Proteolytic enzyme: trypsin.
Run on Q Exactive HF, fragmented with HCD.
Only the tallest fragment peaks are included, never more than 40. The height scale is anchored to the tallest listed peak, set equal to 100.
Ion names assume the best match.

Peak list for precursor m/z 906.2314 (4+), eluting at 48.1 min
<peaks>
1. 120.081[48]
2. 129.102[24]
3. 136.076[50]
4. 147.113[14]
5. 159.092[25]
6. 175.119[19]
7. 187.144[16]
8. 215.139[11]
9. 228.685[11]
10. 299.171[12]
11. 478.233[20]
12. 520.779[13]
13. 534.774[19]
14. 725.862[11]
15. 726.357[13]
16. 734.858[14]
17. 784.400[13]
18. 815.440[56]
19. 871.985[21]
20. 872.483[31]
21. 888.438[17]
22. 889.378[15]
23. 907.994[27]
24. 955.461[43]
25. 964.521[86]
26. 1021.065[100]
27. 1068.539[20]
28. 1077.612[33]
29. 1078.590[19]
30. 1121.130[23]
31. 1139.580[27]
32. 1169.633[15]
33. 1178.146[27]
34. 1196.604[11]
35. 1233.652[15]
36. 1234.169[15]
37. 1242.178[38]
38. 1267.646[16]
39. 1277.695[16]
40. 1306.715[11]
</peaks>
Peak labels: {"175.119": "y1 +R", "815.440": "y13^2", "871.985": "y14^2 +L", "964.521": "y16^2 +NA", "1021.065": "y17^2 +L", "1077.612": "y18^2 +L", "1121.130": "y19^2 +S", "1178.146": "y20^2 +N", "1242.178": "y22^2 +GA", "1277.695": "y23^2 +A", "784.400": "b7", "955.461": "b9 +GN", "478.233": "b9^2", "1068.539": "b10 +L", "534.774": "b10^2", "1139.580": "b11 +A", "1196.604": "b12 +G", "1267.646": "b13 +A", "734.858": "b15^2 +NS", "1169.633": "y20-17^2", "1233.652": "y22-17^2", "725.862": "b15-18^2", "726.357": "b15-17^2", "299.171": "internal NLA", "120.081": "imm(F)", "872.483": "y14^2 isotope"}
Top hit: TNDRPSIGNLAGANSLLNALPEEVIQQTFNLRR (good, 90%)
PTMs: none
Elemental formula: C155H257N49O51
Precursor mass error: -1.6 ppm
Cleavages seen: 13 of 32
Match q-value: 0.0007